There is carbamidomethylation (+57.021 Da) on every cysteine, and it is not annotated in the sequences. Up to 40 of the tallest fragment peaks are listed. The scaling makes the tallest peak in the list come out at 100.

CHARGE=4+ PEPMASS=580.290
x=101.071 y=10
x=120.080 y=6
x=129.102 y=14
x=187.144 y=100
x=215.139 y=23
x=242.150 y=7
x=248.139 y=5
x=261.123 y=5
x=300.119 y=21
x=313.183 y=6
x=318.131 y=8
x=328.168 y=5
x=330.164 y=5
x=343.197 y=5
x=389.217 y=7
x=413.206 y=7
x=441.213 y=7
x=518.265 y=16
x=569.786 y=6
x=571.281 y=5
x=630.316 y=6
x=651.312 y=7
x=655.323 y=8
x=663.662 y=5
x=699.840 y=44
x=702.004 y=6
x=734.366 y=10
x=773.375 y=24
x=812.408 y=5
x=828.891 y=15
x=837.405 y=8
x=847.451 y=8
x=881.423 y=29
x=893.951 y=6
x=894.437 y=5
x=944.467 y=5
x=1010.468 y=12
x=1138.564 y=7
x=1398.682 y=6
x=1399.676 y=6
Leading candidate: TLDTTLQFPYKEPEHSAGQR
Match probability: 99%
PTMs: none
Backbone bonds with an ion: 13 of 19
From protein: Guanine nucleotide exchange factor VAV3 (VAV3, Q9UKW4)
Precursor neutral mass: 2317.131 Da
Order not fixed by the main ion series: T1-L2, P13-E14, A17-R20
Peak labels: 101.07 = Imm-Q, 120.08 = Imm-F, 187.14 = a2, 215.14 = b2, 242.15 = internal LQ, 261.12 = internal PY, 300.12 = internal DTT-H2O, 318.13 = internal DTT, 328.17 = y6^2, 330.16 = b3, 343.20 = internal TLQ, 389.22 = internal LQF, 413.21 = b4-H2O, 441.21 = y8^2, 518.27 = y5, 569.79 = y10^2, 651.31 = y11^2, 655.32 = y6, 663.66 = y17^3, 699.84 = y12^2, 702.00 = y18^3, 773.38 = y13^2, 828.89 = y14-NH3^2, 837.41 = y14^2, 881.42 = y8, 893.95 = y15^2, 944.47 = b16^2, 1010.47 = y9, 1138.56 = y10, 1398.68 = y12, 1399.68 = y12+i

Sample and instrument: The sample material stems from Homo sapiens. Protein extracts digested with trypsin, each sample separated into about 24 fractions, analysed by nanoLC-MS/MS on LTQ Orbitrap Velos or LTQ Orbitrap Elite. Proteolysis was carried out with trypsin. Fragmentation was carried out by HCD.